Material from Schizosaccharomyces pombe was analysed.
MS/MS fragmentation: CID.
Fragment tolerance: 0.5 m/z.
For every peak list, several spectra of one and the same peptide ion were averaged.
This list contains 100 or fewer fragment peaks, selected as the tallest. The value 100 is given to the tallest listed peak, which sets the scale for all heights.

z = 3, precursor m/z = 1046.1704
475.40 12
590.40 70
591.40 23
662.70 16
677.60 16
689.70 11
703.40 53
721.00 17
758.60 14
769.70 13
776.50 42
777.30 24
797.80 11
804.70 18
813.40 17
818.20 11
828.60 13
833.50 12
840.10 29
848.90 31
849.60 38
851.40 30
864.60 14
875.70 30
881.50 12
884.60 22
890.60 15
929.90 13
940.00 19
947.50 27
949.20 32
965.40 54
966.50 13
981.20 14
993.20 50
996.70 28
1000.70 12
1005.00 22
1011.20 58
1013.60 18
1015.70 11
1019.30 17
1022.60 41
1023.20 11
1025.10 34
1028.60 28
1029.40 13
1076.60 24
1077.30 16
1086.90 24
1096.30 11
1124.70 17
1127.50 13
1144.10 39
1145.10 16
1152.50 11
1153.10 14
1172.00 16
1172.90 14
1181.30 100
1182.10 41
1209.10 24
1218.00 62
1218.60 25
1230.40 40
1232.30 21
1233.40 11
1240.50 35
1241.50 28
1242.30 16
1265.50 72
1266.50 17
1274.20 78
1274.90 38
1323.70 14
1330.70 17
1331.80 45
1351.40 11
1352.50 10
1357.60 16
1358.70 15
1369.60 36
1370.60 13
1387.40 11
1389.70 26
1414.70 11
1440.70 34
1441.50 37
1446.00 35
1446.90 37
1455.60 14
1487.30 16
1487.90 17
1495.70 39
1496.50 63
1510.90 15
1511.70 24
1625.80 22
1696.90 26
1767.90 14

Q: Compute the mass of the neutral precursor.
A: Evaluating 3 × (m/z − 1.00728) gives 3135.489 Da.

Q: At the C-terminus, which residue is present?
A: That is lysine (K).

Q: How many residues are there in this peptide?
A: 29 amino acid residues.

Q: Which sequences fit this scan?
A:
  LLHITVVGGGPTGM(ox)EFAAEM(ox)QDFIDNDVK (0.99)

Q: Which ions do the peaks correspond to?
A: [(475.40, "y4"), (590.40, "y5"), (703.40, "y6"), (965.40, "y8"), (1240.50, "y10"), (1369.60, "y11"), (1440.70, "y12"), (721.00, "y12^2+"), (1511.70, "y13"), (996.70, "y17^2+"), (1152.50, "y21^2+"), (1181.30, "y22^2+"), (1230.40, "y23^2+"), (1330.70, "y25^2+"), (1387.40, "y26^2+"), (1455.60, "y27^2+"), (776.50, "b7"), (833.50, "b8"), (890.60, "b9"), (1625.80, "b16"), (813.40, "b16^2+"), (1696.90, "b17"), (848.90, "b17^2+"), (1767.90, "b18"), (884.60, "b18^2+"), (949.20, "b19^2+"), (1022.60, "b20^2+"), (1144.10, "b22^2+"), (1218.00, "b23^2+"), (1274.20, "b24^2+"), (1331.80, "b25^2+"), (1446.00, "b27^2+"), (1495.70, "b28^2+"), (840.10, "b17-H2O^2+"), (875.70, "b18-H2O^2+"), (940.00, "b19-H2O^2+"), (1013.60, "b20-H2O^2+"), (947.50, "b10 or y8-H2O"), (591.40, "y5 13C"), (966.50, "y8 13C"), (1241.50, "y10 13C"), (1370.60, "y11 13C"), (1441.50, "y12 13C")]

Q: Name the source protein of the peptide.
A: Probable NADH-ubiquinone oxidoreductase C947.15c, mitochondrial (SPBC947.15c, O43090), residues 254 to 282.

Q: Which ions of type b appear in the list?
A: b7, b8, b9, b16, b17, b18, b19, b20, b22, b23, b24, b25, b27 and b28.

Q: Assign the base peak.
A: The signal at m/z 1181.30 is annotated y22^2+: the last 22 residues (GGGPTGMEFAAEMQDFIDNDVK), charge 2+.

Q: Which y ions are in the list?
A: y4, y5, y6, y8, y10, y11, y12, y13, y17, y21, y22, y23, y25, y26 and y27.